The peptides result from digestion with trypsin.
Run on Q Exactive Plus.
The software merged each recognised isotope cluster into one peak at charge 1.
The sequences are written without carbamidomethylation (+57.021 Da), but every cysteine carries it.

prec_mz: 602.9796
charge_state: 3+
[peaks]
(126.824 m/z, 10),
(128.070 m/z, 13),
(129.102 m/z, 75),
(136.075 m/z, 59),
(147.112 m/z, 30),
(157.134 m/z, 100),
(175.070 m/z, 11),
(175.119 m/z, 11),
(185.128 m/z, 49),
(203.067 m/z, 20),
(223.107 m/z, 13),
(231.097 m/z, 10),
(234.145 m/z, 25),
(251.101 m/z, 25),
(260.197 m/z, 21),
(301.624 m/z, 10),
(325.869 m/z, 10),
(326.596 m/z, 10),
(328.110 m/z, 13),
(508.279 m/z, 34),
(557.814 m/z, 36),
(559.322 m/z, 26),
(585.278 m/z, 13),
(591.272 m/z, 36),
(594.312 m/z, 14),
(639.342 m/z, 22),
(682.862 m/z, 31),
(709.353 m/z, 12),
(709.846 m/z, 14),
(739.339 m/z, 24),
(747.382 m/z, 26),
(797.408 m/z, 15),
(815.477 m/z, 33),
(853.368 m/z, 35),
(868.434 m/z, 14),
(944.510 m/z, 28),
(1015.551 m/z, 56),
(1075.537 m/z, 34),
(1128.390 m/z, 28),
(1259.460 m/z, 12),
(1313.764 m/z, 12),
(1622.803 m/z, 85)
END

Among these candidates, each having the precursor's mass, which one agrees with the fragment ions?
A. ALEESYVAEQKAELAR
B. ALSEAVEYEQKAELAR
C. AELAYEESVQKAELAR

ALEESYVAEQKAELAR, option A. Number of matched b and y ions: 12 for A, 7 for B and 5 for C.

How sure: 99%
Annotated peaks: 136.075 = Y immonium, 157.134 = a(2), 175.119 = y(1), 185.128 = b(2), 223.107 = int. SY-CO, 251.101 = int. SY, 508.279 = y(9)++, 557.814 = y(10)++, 559.322 = y(5), 639.342 = y(11)++, 682.862 = y(12)++, 747.382 = y(13)++, 815.477 = y(7), 944.510 = y(8), 1015.551 = y(9), 1622.803 = y(14)